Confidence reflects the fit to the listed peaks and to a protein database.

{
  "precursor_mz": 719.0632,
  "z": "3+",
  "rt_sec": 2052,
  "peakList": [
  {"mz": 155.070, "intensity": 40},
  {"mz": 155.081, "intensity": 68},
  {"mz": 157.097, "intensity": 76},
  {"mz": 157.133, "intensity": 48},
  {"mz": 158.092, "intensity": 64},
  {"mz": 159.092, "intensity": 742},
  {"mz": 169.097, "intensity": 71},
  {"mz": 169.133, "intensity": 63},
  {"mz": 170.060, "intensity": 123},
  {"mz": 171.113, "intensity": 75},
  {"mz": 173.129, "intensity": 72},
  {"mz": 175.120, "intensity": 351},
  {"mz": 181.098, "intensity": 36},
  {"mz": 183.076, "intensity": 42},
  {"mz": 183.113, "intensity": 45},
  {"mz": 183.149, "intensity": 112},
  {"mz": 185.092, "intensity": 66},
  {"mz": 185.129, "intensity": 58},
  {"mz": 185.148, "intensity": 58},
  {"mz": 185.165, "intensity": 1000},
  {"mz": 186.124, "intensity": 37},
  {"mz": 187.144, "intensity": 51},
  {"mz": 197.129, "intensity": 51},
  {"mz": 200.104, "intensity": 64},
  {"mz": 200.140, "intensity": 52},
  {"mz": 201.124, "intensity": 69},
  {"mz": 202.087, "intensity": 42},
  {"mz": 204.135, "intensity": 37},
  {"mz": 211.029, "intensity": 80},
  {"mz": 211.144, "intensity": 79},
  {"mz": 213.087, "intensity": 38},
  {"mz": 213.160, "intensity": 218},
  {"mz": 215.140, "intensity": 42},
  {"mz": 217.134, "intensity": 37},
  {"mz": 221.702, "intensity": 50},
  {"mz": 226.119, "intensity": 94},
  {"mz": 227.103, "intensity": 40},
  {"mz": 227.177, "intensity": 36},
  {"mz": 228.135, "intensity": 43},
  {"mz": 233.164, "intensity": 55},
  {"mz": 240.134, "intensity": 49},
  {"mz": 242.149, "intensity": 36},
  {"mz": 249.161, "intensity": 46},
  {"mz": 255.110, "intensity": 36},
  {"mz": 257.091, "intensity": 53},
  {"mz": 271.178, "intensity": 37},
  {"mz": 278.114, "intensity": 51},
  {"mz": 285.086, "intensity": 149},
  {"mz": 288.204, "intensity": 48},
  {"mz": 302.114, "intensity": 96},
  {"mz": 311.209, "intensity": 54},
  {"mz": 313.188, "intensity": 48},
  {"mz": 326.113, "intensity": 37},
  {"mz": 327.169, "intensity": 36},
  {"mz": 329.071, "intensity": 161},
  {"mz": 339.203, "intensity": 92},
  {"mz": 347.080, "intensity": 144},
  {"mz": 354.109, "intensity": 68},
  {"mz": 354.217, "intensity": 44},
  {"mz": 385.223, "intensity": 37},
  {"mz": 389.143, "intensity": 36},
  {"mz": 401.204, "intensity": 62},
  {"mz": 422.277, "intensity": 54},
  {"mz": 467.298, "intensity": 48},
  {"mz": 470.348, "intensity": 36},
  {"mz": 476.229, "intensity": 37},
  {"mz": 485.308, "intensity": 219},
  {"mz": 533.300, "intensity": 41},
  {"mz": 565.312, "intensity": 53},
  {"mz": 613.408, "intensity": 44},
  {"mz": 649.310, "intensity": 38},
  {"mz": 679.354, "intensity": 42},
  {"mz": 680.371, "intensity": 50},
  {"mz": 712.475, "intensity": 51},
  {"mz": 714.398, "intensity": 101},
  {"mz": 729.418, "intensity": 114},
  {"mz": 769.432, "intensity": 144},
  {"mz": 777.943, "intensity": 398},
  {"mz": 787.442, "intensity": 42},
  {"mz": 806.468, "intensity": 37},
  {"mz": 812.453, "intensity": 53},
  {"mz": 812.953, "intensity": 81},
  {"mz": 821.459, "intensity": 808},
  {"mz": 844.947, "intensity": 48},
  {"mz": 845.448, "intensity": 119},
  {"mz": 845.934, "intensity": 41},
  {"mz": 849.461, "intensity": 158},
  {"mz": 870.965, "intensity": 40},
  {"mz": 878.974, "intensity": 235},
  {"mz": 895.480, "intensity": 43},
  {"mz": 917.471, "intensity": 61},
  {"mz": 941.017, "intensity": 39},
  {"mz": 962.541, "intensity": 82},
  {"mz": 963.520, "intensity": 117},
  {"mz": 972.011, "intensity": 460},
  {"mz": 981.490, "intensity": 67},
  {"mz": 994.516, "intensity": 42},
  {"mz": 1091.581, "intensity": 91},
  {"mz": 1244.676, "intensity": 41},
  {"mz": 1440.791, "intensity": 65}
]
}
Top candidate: VIWDSPPLREIGLNYNIR [confident]
Modifications: none
Backbone bonds with an ion: 12 of 17
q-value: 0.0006
Observed mass: 2154.168 Da
Peaks accounted for:
157.10,internal SP-CO
158.09,y1-NH3
159.09,immonium W
171.11,internal IG
175.12,y1
183.15,internal PL-CO
185.09,internal SP
185.17,a2
200.14,internal LN-CO
211.14,internal PL
213.16,b2
228.14,internal LN
271.18,y2-NH3
278.11,internal NY
288.20,y2
302.11,internal WD
385.22,y3-NH3
389.14,internal WDS
565.31,y4
679.35,y5
729.42,y12(2+)
769.43,y13-NH3(2+)
777.94,y13(2+)
812.45,y14-H2O(2+)
812.95,y14-NH3(2+)
821.46,y14(2+)
849.46,y7
878.97,y15(2+)
962.54,y8
972.01,y16(2+)
1091.58,y9
1440.79,y12-NH3

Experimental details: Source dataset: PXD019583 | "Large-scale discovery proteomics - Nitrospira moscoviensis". The specimen is from Nitrospira moscoviensis. Experimental condition: strain: M-1; genome: NZ_CP011801.1; material: cells; medium: NOB mineral salts medium with nitrite; setting: membrane bioreactor, steady state; extract: membrane protein fraction (DDM solubilised). Digestion of the proteins employed trypsin. The mass spectrometer used for acquisition was Q Exactive.